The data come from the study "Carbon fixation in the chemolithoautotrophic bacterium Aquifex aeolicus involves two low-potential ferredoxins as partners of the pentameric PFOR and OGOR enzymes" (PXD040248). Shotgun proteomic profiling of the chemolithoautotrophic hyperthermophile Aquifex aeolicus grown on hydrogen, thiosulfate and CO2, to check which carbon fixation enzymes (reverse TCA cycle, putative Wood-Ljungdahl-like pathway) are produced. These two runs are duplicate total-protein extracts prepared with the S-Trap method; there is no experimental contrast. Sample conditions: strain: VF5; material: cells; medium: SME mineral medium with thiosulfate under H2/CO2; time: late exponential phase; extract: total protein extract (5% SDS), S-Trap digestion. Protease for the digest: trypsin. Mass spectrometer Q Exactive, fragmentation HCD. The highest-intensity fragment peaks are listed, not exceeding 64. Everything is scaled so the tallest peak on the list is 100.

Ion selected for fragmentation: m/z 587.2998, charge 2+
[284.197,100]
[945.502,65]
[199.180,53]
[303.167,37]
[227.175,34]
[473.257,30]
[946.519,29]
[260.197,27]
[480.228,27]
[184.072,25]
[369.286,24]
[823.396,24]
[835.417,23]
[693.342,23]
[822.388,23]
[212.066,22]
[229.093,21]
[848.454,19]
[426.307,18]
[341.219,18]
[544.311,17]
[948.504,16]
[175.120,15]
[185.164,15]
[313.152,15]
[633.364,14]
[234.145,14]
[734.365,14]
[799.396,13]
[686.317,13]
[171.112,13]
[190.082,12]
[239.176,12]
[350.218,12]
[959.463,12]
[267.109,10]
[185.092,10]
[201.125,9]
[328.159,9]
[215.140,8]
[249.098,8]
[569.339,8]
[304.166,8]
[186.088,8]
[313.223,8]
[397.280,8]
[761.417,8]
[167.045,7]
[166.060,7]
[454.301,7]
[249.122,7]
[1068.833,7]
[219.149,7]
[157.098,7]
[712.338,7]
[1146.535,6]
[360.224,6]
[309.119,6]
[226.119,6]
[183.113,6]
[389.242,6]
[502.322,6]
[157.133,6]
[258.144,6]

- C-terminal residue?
  Lysine, i.e. K.

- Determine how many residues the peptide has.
  10 residues long.

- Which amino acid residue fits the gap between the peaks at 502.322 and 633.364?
  The difference is 131.042, which corresponds to methionine (M), residue mass 131.040.

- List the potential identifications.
  NNPSQMLEIK [very strong, 99%]

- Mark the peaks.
  945.502 [y8]; 473.257 [y8++]; 260.197 [y2]; 212.066 [b2-NH3]; 229.093 [b2]; 848.454 [y7]; 313.152 [int PSQ]; 633.364 [y5]; 686.317 [int PSQMLE]; 761.417 [y6]; 309.119 [b3-NH3]; 389.242 [y3]; 502.322 [y4]

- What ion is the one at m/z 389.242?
  The identity of the m/z 389.242 peak is y3: the last 3 residues (EIK), charge 1+.

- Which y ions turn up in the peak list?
  y2, y3, y4, y5, y6, y7 and y8.